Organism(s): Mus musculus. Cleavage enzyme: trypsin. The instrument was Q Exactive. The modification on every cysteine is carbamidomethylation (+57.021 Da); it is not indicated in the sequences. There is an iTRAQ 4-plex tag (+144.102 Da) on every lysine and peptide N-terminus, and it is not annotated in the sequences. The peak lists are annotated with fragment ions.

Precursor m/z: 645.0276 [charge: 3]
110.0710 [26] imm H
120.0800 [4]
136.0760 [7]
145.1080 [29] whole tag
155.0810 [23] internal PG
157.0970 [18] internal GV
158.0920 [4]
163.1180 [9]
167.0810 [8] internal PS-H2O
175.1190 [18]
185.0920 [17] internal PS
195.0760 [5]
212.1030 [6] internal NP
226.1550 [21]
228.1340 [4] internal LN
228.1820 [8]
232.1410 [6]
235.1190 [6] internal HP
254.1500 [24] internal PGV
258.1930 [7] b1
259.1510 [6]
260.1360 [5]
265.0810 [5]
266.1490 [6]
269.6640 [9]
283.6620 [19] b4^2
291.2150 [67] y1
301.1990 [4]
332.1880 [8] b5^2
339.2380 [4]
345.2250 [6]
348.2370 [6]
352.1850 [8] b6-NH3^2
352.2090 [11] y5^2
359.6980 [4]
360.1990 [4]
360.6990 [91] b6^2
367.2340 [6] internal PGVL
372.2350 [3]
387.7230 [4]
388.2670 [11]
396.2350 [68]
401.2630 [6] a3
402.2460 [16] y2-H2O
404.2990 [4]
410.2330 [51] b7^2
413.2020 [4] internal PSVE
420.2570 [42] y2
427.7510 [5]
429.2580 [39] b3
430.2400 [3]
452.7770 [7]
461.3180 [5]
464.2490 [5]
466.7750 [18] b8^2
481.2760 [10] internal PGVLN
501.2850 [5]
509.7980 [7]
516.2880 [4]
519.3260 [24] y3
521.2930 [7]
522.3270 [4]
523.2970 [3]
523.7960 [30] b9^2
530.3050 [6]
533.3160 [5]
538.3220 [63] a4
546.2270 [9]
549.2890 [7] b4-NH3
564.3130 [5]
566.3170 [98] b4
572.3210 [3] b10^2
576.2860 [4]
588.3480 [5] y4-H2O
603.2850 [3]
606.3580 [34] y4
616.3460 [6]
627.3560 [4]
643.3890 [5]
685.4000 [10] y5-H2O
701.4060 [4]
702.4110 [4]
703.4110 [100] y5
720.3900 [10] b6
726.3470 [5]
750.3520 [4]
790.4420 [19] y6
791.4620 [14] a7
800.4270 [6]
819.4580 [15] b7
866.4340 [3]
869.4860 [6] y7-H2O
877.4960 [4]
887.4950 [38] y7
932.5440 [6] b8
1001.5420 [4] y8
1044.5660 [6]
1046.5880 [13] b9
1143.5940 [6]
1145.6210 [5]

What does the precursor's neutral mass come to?
Computed: 1932.061 Da. Method: (m/z − 1.00728) × 3.

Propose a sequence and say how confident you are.
IGNHPGVLNPSPSVEK
Match confidence: very high, 99%
Could also be: none in contention

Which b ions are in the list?
b1, b3, b4, b5, b6, b7, b8, b9 and b10.

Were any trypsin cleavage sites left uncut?
Zero missed sites.

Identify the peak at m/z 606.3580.
The peak at m/z 606.3580 belongs to y4, i.e. the last 4 residues (SVEK), charge 1+.

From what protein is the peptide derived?
Nuclear pore membrane glycoprotein 210-like (Nup210l, Q9D2F7), residues 731 to 746.